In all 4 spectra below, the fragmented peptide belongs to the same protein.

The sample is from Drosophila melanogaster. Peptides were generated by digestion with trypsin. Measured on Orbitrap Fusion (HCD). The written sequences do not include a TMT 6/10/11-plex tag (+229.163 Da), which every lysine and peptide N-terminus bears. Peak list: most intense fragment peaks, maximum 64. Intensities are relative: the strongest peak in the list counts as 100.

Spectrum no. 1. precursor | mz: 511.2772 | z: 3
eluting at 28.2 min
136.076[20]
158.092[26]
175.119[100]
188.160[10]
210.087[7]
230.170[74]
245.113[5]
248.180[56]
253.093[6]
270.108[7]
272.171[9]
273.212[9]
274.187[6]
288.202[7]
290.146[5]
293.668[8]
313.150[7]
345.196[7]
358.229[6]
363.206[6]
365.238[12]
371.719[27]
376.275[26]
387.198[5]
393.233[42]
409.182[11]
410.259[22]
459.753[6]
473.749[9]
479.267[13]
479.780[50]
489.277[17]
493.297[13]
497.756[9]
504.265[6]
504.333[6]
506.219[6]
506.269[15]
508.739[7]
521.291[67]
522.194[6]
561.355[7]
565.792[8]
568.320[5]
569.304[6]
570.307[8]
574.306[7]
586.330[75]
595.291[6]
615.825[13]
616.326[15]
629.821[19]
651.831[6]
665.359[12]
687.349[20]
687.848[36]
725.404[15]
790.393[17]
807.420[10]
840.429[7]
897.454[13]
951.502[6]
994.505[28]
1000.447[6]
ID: YQPGDRPSQVR
How sure: 99%
Could also be: none close
Peak assignments:
136.076[20] "Imm-Y"
158.092[26] "y1-NH3"
175.119[100] "y1"
188.160[10] "unassigned"
210.087[7] "unassigned"
230.170[74] "cleaved tag"
245.113[5] "unassigned"
248.180[56] "unassigned"
253.093[6] "unassigned"
270.108[7] "int(PGD)"
272.171[9] "unassigned"
273.212[9] "unassigned"
274.187[6] "y2"
288.202[7] "unassigned"
290.146[5] "unassigned"
293.668[8] "y5 2+"
313.150[7] "int(PSQ)"
345.196[7] "unassigned"
358.229[6] "unassigned"
363.206[6] "y6-NH3 2+"
365.238[12] "a1"
371.719[27] "y6 2+"
376.275[26] "unassigned"
387.198[5] "unassigned"
393.233[42] "b1"
409.182[11] "unassigned"
410.259[22] "unassigned"
459.753[6] "unassigned"
473.749[9] "b6 2+"
479.267[13] "unassigned"
479.780[50] "unassigned"
489.277[17] "y4"
493.297[13] "a2"
497.756[9] "y9-NH3 2+"
504.265[6] "b2-NH3"
504.333[6] "unassigned"
506.219[6] "unassigned"
506.269[15] "y9 2+"
508.739[7] "unassigned"
521.291[67] "b2"
522.194[6] "unassigned"
561.355[7] "unassigned"
565.792[8] "b8 2+"
568.320[5] "y5-H2O"
569.304[6] "y5-NH3"
570.307[8] "unassigned"
574.306[7] "unassigned"
586.330[75] "y5"
595.291[6] "unassigned"
615.825[13] "unassigned"
616.326[15] "unassigned"
629.821[19] "b9 2+"
651.831[6] "unassigned"
665.359[12] "unassigned"
687.349[20] "unassigned"
687.848[36] "unassigned"
725.404[15] "y6-NH3"
790.393[17] "b5"
807.420[10] "unassigned"
840.429[7] "y7-NH3"
897.454[13] "y8-NH3"
951.502[6] "unassigned"
994.505[28] "y9-NH3"
1000.447[6] "unassigned"

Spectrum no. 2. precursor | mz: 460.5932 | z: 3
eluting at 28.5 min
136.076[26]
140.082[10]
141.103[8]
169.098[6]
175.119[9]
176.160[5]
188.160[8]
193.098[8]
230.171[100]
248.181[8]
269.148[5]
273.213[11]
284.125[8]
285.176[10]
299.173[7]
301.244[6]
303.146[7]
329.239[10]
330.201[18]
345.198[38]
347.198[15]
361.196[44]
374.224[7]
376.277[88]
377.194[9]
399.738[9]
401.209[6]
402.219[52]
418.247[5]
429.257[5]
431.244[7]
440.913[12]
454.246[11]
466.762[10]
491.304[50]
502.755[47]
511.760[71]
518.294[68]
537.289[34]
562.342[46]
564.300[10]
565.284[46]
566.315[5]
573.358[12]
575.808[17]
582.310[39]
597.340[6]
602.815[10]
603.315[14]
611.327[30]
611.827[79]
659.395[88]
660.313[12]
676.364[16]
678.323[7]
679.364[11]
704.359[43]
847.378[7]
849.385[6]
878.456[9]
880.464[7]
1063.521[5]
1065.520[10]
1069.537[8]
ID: DGYRPADK
How sure: 99%
Could also be: none close
Peak assignments:
136.076[26] "Imm-Y"
140.082[10] "unassigned"
141.103[8] "int(PA-CO)"
169.098[6] "int(PA)"
175.119[9] "unassigned"
176.160[5] "unassigned"
188.160[8] "unassigned"
193.098[8] "unassigned"
230.171[100] "cleaved tag"
248.181[8] "unassigned"
269.148[5] "unassigned"
273.213[11] "unassigned"
284.125[8] "int(PAD)"
285.176[10] "unassigned"
299.173[7] "unassigned"
301.244[6] "unassigned"
303.146[7] "unassigned"
329.239[10] "unassigned"
330.201[18] "y4 2+"
345.198[38] "b1"
347.198[15] "unassigned"
361.196[44] "b4 2+"
374.224[7] "a2"
376.277[88] "y1"
377.194[9] "int(GYR)"
399.738[9] "y5-NH3 2+"
401.209[6] "b5-NH3 2+"
402.219[52] "b2"
418.247[5] "unassigned"
429.257[5] "unassigned"
431.244[7] "unassigned"
440.913[12] "unassigned"
454.246[11] "unassigned"
466.762[10] "unassigned"
491.304[50] "y2"
502.755[47] "b7 2+"
511.760[71] "unassigned"
518.294[68] "y7 2+"
537.289[34] "a3"
562.342[46] "y3"
564.300[10] "unassigned"
565.284[46] "b3"
566.315[5] "unassigned"
573.358[12] "unassigned"
575.808[17] "unassigned"
582.310[39] "unassigned"
597.340[6] "unassigned"
602.815[10] "unassigned"
603.315[14] "unassigned"
611.327[30] "unassigned"
611.827[79] "unassigned"
659.395[88] "y4"
660.313[12] "unassigned"
676.364[16] "unassigned"
678.323[7] "unassigned"
679.364[11] "unassigned"
704.359[43] "b4-NH3"
847.378[7] "unassigned"
849.385[6] "unassigned"
878.456[9] "unassigned"
880.464[7] "unassigned"
1063.521[5] "unassigned"
1065.520[10] "unassigned"
1069.537[8] "unassigned"

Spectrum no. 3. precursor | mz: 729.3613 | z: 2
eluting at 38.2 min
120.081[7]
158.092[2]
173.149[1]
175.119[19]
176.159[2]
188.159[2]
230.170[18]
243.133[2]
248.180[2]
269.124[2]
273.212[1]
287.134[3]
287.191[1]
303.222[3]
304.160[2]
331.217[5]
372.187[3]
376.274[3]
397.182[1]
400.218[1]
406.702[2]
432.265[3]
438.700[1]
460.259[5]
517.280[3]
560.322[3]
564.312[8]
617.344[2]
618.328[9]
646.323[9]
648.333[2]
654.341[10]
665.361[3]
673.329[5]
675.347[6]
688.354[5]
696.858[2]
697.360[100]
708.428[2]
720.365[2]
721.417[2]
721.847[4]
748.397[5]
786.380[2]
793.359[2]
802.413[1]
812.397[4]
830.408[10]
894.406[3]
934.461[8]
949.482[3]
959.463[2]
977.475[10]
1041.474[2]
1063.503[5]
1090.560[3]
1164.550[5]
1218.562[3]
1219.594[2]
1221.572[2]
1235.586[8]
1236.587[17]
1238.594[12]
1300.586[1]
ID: TEGEM[Oxidation]TFIER
How sure: 99%
Could also be: none close
Peak assignments:
120.081[7] "Imm-F"
158.092[2] "y1-NH3"
173.149[1] "unassigned"
175.119[19] "y1"
176.159[2] "unassigned"
188.159[2] "unassigned"
230.170[18] "cleaved tag"
243.133[2] "unassigned"
248.180[2] "unassigned"
269.124[2] "unassigned"
273.212[1] "unassigned"
287.134[3] "y2-NH3"
287.191[1] "unassigned"
303.222[3] "a1"
304.160[2] "y2"
331.217[5] "b1"
372.187[3] "unassigned"
376.274[3] "unassigned"
397.182[1] "unassigned"
400.218[1] "y3-NH3"
406.702[2] "y6 2+"
432.265[3] "a2"
438.700[1] "unassigned"
460.259[5] "b2"
517.280[3] "b3"
560.322[3] "unassigned"
564.312[8] "y4"
617.344[2] "unassigned"
618.328[9] "a4"
646.323[9] "b4"
648.333[2] "y5-NH3"
654.341[10] "unassigned"
665.361[3] "y5"
673.329[5] "unassigned"
675.347[6] "unassigned"
688.354[5] "unassigned"
696.858[2] "unassigned"
697.360[100] "precursor-CH4SO 2+"
708.428[2] "unassigned"
720.365[2] "unassigned"
721.417[2] "unassigned"
721.847[4] "unassigned"
748.397[5] "y6-CH4SO"
786.380[2] "unassigned"
793.359[2] "b5"
802.413[1] "unassigned"
812.397[4] "y6"
830.408[10] "b6-CH4SO"
894.406[3] "b6"
934.461[8] "y8-CH4SO"
949.482[3] "unassigned"
959.463[2] "unassigned"
977.475[10] "b7-CH4SO"
1041.474[2] "b7"
1063.503[5] "y9-CH4SO"
1090.560[3] "b8-CH4SO"
1164.550[5] "unassigned"
1218.562[3] "unassigned"
1219.594[2] "b9-CH4SO"
1221.572[2] "unassigned"
1235.586[8] "unassigned"
1236.587[17] "unassigned"
1238.594[12] "unassigned"
1300.586[1] "unassigned"

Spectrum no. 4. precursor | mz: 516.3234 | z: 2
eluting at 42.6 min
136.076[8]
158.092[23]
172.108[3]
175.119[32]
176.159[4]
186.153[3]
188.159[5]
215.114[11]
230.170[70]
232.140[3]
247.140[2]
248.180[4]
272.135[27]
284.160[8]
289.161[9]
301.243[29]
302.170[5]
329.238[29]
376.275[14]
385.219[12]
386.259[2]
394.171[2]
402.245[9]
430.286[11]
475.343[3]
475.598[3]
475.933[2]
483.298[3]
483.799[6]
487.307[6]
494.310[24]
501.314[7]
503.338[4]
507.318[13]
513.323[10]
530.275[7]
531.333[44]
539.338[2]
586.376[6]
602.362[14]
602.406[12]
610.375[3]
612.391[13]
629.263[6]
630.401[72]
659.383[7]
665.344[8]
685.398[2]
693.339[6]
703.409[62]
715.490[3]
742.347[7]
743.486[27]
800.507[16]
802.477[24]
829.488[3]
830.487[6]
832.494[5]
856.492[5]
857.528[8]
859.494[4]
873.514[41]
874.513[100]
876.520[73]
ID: VTTVIGGR
How sure: 99%
Could also be: none close
Peak assignments:
136.076[8] "unassigned"
158.092[23] "y1-NH3"
172.108[3] "unassigned"
175.119[32] "y1"
176.159[4] "unassigned"
186.153[3] "unassigned"
188.159[5] "unassigned"
215.114[11] "y2-NH3"
230.170[70] "cleaved tag"
232.140[3] "y2"
247.140[2] "unassigned"
248.180[4] "unassigned"
272.135[27] "y3-NH3"
284.160[8] "int(TTV-H2O)"
289.161[9] "y3"
301.243[29] "a1"
302.170[5] "int(TTV)"
329.238[29] "b1"
376.275[14] "unassigned"
385.219[12] "y4-NH3"
386.259[2] "unassigned"
394.171[2] "unassigned"
402.245[9] "y4"
430.286[11] "b2"
475.343[3] "unassigned"
475.598[3] "unassigned"
475.933[2] "unassigned"
483.298[3] "unassigned"
483.799[6] "unassigned"
487.307[6] "unassigned"
494.310[24] "unassigned"
501.314[7] "y5"
503.338[4] "a3"
507.318[13] "precursor-H2O 2+"
513.323[10] "b3-H2O"
530.275[7] "unassigned"
531.333[44] "b3"
539.338[2] "unassigned"
586.376[6] "unassigned"
602.362[14] "y6"
602.406[12] "a4"
610.375[3] "unassigned"
612.391[13] "b4-H2O"
629.263[6] "unassigned"
630.401[72] "b4"
659.383[7] "unassigned"
665.344[8] "unassigned"
685.398[2] "y7-H2O"
693.339[6] "unassigned"
703.409[62] "y7"
715.490[3] "a5"
742.347[7] "unassigned"
743.486[27] "b5"
800.507[16] "b6"
802.477[24] "unassigned"
829.488[3] "unassigned"
830.487[6] "unassigned"
832.494[5] "unassigned"
856.492[5] "unassigned"
857.528[8] "b7"
859.494[4] "unassigned"
873.514[41] "unassigned"
874.513[100] "unassigned"
876.520[73] "unassigned"

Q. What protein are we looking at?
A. SAXO downstream of blistered (Sdb, A1Z9M5).